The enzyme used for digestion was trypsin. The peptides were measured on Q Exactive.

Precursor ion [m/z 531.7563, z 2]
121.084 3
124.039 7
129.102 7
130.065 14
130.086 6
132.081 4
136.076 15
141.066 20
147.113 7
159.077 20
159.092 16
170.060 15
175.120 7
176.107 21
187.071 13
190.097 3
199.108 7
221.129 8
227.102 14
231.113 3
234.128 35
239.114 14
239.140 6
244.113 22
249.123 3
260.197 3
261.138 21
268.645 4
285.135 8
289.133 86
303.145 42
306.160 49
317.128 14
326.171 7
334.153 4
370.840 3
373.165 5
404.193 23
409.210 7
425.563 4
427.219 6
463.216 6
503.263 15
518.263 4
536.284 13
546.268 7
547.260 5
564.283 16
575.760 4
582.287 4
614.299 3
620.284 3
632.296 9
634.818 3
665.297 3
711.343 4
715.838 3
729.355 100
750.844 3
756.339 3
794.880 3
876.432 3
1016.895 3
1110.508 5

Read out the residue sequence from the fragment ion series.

Neutral mass 1061.498 Da (precursor m/z 531.7563, 2+).

y ions read from the C-terminal end; the starting point is water plus a proton (19.018):
y2 303.145: +284.127 = maybe F + H; order not shown
y3 404.193: +101.048 = T
y4 503.263: +99.070 = V
y5 632.296: +129.033 = E
y6 729.355: +97.059 = P
y7 876.432: +147.077 = F
The whole peptide (MH+) lies 186.07 above the last y ion, matching W

Partial sequence: WFPEVT[284.127].

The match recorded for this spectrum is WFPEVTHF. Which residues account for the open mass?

284.127: HF, 284.127 by calculation
Its calculated mass is 1061.497 Da, and the precursor gives 1061.498.

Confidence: confident
Peak annotations: 159.092 is imm. W; 285.135 is y2-H2O; 303.145 is y2; 306.160 is a2; 326.171 is PEV internal; 334.153 is b2; 404.193 is y3; 427.219 is PEVT internal; 503.263 is y4; 614.299 is y5-H2O; 632.296 is y5; 711.343 is y6-H2O; 729.355 is y6; 876.432 is y7